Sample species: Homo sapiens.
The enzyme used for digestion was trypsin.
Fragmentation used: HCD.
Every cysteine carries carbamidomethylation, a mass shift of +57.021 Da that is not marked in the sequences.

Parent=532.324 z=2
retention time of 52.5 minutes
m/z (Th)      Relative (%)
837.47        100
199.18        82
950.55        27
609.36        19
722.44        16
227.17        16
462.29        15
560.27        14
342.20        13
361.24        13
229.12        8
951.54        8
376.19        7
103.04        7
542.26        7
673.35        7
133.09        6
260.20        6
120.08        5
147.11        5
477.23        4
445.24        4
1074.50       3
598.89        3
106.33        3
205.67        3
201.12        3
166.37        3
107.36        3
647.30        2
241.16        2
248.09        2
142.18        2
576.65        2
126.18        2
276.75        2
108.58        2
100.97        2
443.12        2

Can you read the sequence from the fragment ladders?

Precursor record: m/z 532.324 | charge 2+ | neutral mass 1062.633 Da.

We read the y series from the C-terminus, starting from water plus a proton (19.018):
y1 147.11: +128.09 = K
y2 260.20: +113.09 = L/I
y3 361.24: +101.04 = T
y4 462.29: +101.05 = T
y5 609.36: +147.07 = F
y6 722.44: +113.08 = L/I
y7 837.47: +115.03 = D
y8 950.55: +113.08 = L/I
Taking the last y ion from MH+ leaves 113.09 = L/I

b series, N-terminal end first, starting from the mass of a proton (1.007):
b2 227.17: +226.16 = possibly L/I + L/I
b3 342.20: +115.03 = D

The matching peptide is IIDIFTTLK; 1062.632 Da is its calculated mass. These steps cannot tell L from I.

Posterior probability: 0.99
Assigned peaks: 147.11 (y1 +K), 260.20 (y2 +L), 361.24 (y3 +T), 462.29 (y4 +T), 609.36 (y5 +F), 722.44 (y6 +I), 837.47 (y7 +D), 950.55 (y8 +I), 227.17 (b2 +II), 342.20 (b3 +D), 199.18 (a2), 201.12 (int ID-CO), 229.12 (int ID), 376.19 (int DIF), 477.23 (int DIFT), 120.08 (imm F)